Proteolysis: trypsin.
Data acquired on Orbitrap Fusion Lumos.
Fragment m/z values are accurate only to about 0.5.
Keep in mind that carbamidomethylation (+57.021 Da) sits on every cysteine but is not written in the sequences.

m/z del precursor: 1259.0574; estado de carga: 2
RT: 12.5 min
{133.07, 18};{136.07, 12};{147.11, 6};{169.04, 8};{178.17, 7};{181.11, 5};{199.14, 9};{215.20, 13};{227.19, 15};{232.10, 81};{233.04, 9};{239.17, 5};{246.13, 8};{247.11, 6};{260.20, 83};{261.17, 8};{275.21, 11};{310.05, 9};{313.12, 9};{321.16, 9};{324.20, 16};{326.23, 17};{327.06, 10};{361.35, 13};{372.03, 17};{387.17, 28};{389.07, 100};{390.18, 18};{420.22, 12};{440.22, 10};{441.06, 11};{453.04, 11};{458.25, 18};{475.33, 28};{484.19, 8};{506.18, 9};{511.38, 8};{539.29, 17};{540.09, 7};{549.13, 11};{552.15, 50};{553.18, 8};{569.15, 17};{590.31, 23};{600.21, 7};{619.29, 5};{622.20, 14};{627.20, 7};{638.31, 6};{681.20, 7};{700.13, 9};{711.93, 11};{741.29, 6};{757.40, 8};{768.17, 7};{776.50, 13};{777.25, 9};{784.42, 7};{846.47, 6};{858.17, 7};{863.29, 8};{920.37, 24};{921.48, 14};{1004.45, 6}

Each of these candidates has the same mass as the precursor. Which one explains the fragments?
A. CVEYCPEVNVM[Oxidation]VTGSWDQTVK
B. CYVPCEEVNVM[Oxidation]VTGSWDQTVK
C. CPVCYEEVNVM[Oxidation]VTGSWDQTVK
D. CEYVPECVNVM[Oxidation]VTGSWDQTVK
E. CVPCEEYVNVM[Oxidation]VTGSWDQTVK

A, which is CVEYCPEVNVM[Oxidation]VTGSWDQTVK. Counting the matched b and y ions gives 12 for A, 9 for B, 8 for C, 10 for D and 9 for E.

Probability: 99%
Fragment annotation:
mz,ion
147.11,y1
246.13,y2
475.33,y4
590.31,y5
776.50,y6
863.29,y7
260.20,b2
389.07,b3
552.15,b4
458.25,y4-17
1004.45,y9-17
133.07,a1
232.10,a2
920.37,y8 or b7-18
136.07,imm(Y)
390.18,b3 iso1
553.18,b4 iso1